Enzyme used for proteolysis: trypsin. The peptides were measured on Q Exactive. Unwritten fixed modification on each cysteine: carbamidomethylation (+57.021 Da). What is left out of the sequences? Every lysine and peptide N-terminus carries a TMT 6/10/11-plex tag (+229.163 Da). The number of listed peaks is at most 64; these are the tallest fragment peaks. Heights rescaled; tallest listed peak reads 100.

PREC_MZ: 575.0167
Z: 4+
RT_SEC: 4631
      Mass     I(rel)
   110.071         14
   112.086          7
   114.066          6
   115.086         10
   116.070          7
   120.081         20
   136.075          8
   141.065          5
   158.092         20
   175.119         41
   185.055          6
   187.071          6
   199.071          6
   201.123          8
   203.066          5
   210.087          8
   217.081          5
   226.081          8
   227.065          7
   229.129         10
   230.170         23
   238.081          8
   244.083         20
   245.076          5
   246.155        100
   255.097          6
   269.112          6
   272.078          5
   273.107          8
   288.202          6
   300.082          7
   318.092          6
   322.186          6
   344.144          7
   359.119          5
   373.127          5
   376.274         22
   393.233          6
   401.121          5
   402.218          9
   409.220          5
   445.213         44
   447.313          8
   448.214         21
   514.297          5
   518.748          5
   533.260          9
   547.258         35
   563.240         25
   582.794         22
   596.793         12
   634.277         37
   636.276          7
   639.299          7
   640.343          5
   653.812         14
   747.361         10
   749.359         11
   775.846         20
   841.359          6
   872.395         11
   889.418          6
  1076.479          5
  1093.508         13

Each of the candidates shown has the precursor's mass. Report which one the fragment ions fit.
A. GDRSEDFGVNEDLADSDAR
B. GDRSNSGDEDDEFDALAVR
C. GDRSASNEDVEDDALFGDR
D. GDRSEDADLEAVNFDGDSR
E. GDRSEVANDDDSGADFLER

Option A: GDRSEDFGVNEDLADSDAR.

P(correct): 99%
Explained peaks: y1 +R = 175.119; y2 +A = 246.155; y4 +SD = 448.214; y5 +D = 563.240; y6 +A = 634.277; y7 +L = 747.361; b2 +GD = 402.218; b6 = 889.418; b6++ = 445.213; b7++ +F = 518.748; b8 +G = 1093.508; b8++ = 547.258; b9++ +V = 596.793; b10++ +N = 653.812; b12++ +ED = 775.846; y1-NH3 = 158.092; y2-NH3 = 229.129; b6-NH3 = 872.395; b8-NH3 = 1076.479; internal DS-H2O = 185.055; internal AD = 187.071; internal SE-H2O = 199.071; internal DS = 203.066; internal SE = 217.081; internal ED-H2O = 227.065; internal ED = 245.076; internal DSD-H2O = 300.082; internal DSD = 318.092; internal NED = 359.119; immonium R-NH3 = 112.086; immonium F = 120.081; cleaved tag = 230.170